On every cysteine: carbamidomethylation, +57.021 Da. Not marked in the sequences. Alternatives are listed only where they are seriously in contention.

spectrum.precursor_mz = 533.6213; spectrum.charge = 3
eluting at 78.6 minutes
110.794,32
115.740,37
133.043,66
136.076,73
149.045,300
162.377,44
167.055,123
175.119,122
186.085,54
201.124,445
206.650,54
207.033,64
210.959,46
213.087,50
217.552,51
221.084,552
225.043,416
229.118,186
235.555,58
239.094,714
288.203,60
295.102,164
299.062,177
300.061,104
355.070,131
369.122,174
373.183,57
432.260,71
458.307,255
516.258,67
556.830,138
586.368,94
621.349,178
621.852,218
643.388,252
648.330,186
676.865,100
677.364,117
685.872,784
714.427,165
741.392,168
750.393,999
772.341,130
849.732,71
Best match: VEEERELAGQGLLR (prob. 99%)
Calculated monoisotopic mass: 1597.8424 Da; Mass error: -0.2 ppm; Source protein: Pleckstrin homology-like domain family B member 1 (PHLDB1, Q86UU1); Protein's organism: Homo sapiens; Precursor neutral mass: 1597.842 Da
Assigned peaks:
175.119 y1
288.203 y2
458.307 y4
586.368 y5
643.388 y6
714.427 y7
556.830 y10(2+)
621.349 y11(2+)
685.872 y12(2+)
750.393 y13(2+)
229.118 b2
772.341 b6
676.865 y12-18(2+)
677.364 y12-17(2+)
741.392 y13-18(2+)
201.124 a2
186.085 int(GQ)
621.852 y11(2+) iso1

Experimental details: This one is from Homo sapiens. Sample details: material: cell line lysate, R-catcher-enriched proteins; treatment: R-catcher pull-down (N-terminal arginylation binder); extract: whole-protein tryptic digest, high-pH RPLC fractionated; fraction: high-pH fraction 04. Cleavage enzyme: trypsin. Fragmentation was carried out by HCD, with Q Exactive as the instrument.